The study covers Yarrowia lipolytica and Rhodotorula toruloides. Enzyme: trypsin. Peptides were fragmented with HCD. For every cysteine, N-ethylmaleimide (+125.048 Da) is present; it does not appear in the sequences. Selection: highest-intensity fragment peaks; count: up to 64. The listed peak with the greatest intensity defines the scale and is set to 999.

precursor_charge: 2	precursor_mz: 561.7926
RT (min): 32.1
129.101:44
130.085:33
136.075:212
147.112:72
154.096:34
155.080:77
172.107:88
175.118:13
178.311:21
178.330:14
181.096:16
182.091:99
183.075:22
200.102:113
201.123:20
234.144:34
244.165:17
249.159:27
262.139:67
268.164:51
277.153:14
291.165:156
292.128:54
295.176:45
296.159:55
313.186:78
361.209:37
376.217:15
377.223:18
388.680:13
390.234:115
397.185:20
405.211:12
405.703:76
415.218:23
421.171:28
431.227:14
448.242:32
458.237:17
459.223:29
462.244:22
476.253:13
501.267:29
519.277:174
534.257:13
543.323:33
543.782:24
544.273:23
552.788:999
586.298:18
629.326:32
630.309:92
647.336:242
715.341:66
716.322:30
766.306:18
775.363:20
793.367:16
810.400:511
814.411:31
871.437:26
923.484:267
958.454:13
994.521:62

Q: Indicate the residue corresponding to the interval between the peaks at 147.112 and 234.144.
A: The gap is 87.032, which matches serine (S), residue mass 87.032.

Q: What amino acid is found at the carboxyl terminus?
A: Lysine [K].

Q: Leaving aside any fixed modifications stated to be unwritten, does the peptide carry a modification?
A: No modifications to list.

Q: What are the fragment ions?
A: y1 +K (147.112) | y2 +S (234.144) | y3 +G (291.165) | y4 +V (390.234) | y5 +E (519.277) | y6 +Q (647.336) | y7 +Y (810.400) | y7++ (405.703) | y8 +I (923.484) | y8++ (462.244) | y9 +A (994.521) | b2 +QA (200.102) | b3 +I (313.186) | b4 +Y (476.253) | y1-H2O (129.101) | y1-NH3 (130.085) | y5-H2O (501.267) | y6-H2O (629.326) | y6-NH3 (630.309) | y7-NH3 (793.367) | y7-NH3++ (397.185) | b2-H2O (182.091) | b2-NH3 (183.075) | b3-H2O (295.176) | b3-NH3 (296.159) | b4-H2O (458.237) | b4-NH3 (459.223) | b5-H2O (586.298) | b6-H2O (715.341) | b6-NH3 (716.322) | b7-H2O (814.411) | b8-H2O (871.437) | b9-H2O (958.454) | a2 (172.107) | precursor-H2O++ (552.788) | internal IY-CO (249.159) | internal IY (277.153) | internal YQ (292.128) | internal IYQ (405.211) | internal YQE (421.171) | internal IYQE (534.257) | Y immonium (136.075)

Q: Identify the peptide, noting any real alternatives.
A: QAIYQEVGSK (confidence 99%)

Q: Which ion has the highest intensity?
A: What appears at m/z 552.788 is precursor-H2O++, namely the whole peptide after loss of water.

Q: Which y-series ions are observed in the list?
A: y1, y2, y3, y4, y5, y6, y7, y8 and y9.

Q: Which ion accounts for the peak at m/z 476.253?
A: Peak m/z 476.253 -> b4: the first 4 residues (QAIY), charge 1+.